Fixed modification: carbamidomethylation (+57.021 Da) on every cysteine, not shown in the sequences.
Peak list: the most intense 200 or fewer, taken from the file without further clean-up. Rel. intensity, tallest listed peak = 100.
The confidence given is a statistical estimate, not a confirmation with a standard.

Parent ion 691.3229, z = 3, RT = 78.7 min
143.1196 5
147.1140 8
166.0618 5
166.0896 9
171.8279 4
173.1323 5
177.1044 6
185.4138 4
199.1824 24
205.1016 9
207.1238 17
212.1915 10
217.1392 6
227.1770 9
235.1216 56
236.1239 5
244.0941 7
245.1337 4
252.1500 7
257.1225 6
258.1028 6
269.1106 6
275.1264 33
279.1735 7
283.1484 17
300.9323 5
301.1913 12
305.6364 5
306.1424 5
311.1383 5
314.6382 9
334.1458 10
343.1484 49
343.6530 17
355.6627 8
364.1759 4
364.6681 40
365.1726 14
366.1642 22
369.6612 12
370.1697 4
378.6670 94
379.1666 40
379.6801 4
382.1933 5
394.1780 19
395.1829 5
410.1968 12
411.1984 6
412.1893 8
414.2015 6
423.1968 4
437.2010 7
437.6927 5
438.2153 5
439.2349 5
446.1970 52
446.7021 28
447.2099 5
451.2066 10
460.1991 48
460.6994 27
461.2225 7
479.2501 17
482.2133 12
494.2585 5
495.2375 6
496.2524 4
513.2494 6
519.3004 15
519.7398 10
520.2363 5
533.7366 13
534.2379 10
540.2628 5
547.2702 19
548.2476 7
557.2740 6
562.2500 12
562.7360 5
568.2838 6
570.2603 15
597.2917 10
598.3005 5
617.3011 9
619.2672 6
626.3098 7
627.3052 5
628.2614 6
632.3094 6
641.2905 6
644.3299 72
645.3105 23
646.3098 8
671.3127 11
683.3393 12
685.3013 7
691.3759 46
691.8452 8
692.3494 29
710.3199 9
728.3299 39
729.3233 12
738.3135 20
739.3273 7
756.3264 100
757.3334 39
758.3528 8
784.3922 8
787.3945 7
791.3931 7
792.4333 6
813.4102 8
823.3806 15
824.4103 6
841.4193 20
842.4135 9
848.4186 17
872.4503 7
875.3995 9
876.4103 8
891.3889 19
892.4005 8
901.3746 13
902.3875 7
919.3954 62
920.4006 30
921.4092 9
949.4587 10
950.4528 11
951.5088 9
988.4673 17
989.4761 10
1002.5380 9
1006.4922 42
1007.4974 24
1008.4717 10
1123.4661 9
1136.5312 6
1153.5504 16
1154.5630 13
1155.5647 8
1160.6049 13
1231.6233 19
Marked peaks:
166.0896	y1
177.1044	internal FG-CO
205.1016	internal FG
235.1216	internal PH
236.1239	internal PH iso1
244.0941	internal DGA
245.1337	internal FP
257.1225	b4++
269.1106	internal HM
275.1264	b2
279.1735	y2
305.6364	b5-H2O++
314.6382	b5++
334.1458	b6-H2O++
343.1484	b6++
343.6530	b6++ iso1
366.1642	internal PHM
369.6612	b7-H2O++
378.6670	b7++
379.1666	b7++ iso1
382.1933	internal FPH
394.1780	b3-H2O
395.1829	b3-H2O iso1
412.1893	b3
460.1991	b8++
460.6994	b8++ iso1
479.2501	internal PHML
533.7366	b9++
534.2379	b9++ iso1
547.2702	y4
562.2500	b10++
568.2838	y10-H2O++
628.2614	b5
641.2905	b12++
644.3299	y5
685.3013	parent-H2O+++
728.3299	a7
738.3135	b7-H2O
756.3264	b7
757.3334	b7 iso1
791.3931	y6
848.4186	y7
901.3746	b8-H2O
919.3954	b8
920.4006	b8 iso1
921.4092	b8 iso2
949.4587	y8
988.4673	y9-H2O
989.4761	y9-H2O iso1
1006.4922	y9
1007.4974	y9 iso1
1123.4661	b10
1153.5504	y10
1154.5630	y10 iso1
1155.5647	y10 iso2
Suggested sequence: HHHTDGAYFGTGFPHMLF
Posterior probability: 99%
Theoretical neutral mass: 2070.9159 Da; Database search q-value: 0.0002; From protein: Casein kinase II subunit beta (CSNK2B, P67870); Species: Homo sapiens; Observed mass: 2070.947 Da; Peptide ends: one end was not made by the enzyme; Stretches of unproven order: H15-M16

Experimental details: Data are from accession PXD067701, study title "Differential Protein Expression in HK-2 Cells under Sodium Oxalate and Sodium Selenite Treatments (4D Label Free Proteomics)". The sample was sourced from Homo sapiens. The sample: strain: HK-2; material: cells. Enzymatic digestion was performed using trypsin. Precursors were fragmented using HCD; instrument: Q Exactive.